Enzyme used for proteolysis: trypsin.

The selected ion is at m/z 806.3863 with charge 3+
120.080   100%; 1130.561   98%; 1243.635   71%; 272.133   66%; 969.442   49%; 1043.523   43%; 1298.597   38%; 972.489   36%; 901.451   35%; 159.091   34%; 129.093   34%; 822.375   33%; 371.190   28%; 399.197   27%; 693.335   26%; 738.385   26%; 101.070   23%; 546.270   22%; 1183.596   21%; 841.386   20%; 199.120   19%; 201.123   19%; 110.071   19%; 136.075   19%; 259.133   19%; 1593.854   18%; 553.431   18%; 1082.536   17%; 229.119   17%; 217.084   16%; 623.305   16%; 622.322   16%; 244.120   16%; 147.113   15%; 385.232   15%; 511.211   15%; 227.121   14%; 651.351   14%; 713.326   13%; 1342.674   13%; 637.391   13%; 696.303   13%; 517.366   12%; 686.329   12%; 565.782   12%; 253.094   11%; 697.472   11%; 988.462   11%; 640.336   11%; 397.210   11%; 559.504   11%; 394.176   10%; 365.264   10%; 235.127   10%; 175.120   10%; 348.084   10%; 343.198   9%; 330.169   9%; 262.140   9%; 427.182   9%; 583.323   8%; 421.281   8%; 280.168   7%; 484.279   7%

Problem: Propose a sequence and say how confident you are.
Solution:
1) QSLDTWQFLDTLFEFFHDK [0.99]

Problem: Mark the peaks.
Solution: 147.11 is y1, 262.14 is y2, 399.20 is y3, 546.27 is y4, 693.34 is y5, 822.38 is y6, 969.44 is y7, 1082.54 is y8, 1183.60 is y9, 1298.60 is y10, 427.18 is b4-NH3, 713.33 is b6-H2O, 841.39 is b7-H2O, 988.46 is b8-H2O, 101.07 is a1, 110.07 is Imm-H, 120.08 is Imm-F, 159.09 is Imm-W

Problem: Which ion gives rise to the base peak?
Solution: The peak at m/z 120.080 is Imm-F: the immonium ion of phenylalanine.

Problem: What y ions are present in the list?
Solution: y1, y2, y3, y4, y5, y6, y7, y8, y9 and y10.

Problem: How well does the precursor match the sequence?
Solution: Error -0.2 ppm vs. calculated m/z 806.3865.

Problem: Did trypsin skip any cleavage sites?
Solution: No, none.